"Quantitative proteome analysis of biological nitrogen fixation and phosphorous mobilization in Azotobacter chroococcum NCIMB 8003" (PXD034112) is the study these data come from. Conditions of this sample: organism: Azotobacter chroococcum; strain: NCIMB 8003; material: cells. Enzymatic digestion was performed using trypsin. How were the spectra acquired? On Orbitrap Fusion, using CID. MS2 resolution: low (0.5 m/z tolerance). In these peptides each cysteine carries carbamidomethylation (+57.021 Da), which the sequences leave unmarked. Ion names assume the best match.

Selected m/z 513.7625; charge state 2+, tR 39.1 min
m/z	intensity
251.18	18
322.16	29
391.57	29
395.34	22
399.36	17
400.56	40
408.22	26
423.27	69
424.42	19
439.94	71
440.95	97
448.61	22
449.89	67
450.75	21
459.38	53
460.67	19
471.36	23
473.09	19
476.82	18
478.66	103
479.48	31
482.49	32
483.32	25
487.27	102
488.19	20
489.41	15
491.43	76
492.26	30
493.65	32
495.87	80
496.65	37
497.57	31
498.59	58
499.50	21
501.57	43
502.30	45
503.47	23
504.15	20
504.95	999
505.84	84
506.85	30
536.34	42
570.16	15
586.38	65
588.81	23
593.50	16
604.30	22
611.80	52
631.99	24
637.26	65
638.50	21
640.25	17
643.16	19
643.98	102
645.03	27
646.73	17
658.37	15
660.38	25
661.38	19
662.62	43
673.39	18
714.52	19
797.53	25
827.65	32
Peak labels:
322.16  y2 +FR
423.27  y3 +T
536.34  y4 +L
797.53  y6 +CT
478.66  y8 2+ +GT
604.30  b6
440.95  y7-H2O 2+
586.38  b6-H2O
504.95  precursor-H2O 2+
424.42  y3 iso1
Suggested sequence: AGTCTLTFR
Posterior probability: 0.99
Modifications: only the fixed ones
Precursor mass error: +13.7 ppm
Intensity explained: 44%
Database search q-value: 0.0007
Neutral mass: 1025.510 Da